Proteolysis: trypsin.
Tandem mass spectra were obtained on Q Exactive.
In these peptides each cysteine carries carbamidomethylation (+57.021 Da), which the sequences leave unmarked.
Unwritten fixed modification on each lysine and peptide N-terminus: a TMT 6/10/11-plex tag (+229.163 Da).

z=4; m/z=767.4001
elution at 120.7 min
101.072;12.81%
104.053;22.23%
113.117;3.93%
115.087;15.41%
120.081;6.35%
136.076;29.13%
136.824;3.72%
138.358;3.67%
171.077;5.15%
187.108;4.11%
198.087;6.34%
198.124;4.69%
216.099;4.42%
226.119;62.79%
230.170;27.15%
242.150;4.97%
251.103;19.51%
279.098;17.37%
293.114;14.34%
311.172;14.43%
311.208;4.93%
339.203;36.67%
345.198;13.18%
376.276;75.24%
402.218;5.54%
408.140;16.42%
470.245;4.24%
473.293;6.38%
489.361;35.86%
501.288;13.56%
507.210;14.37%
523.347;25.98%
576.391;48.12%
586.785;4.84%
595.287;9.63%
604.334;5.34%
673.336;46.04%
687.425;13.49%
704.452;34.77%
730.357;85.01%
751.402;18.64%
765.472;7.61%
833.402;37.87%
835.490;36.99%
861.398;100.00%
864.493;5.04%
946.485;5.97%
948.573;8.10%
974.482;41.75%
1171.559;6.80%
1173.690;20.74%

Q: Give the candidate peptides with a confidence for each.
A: DGVGDGMLQSVVDYEVPQIMQSIK
Match probability: 99%

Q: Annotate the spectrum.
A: 861.398 b7+; 730.357 b6+; 376.276 y1+; 226.119 internal PQ; 576.391 y3+; 673.336 b5+; 974.482 b8+; 833.402 a7+; 835.490 y5+; 339.203 internal PQI; 489.361 y2+; 704.452 y4+; 136.076 imm(Y); 230.170 cleaved tag; 104.053 imm(M); 1173.690 y8+; 251.103 internal DY-CO; 279.098 internal DY; 408.140 internal DYE; 507.210 internal VDYE; 293.114 internal YE; 501.288 b3+; 687.425 y4-NH3+; 345.198 b1+; 101.072 imm(Q); 948.573 y6+; 1171.559 b10-H2O+; 473.293 a3+; 198.087 internal QS-H2O; 946.485 a8+; 402.218 b2+; 242.150 internal LQ; 198.124 internal PQ-CO; 216.099 internal QS; 470.245 internal PQIM; 187.108 internal SV

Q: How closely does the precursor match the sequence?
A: The calculated m/z is 767.4028, so the error is -3.5 ppm.

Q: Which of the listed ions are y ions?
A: y1, y2, y3, y4, y5, y6 and y8.

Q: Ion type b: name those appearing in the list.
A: b1, b2, b3, b5, b6, b7 and b8.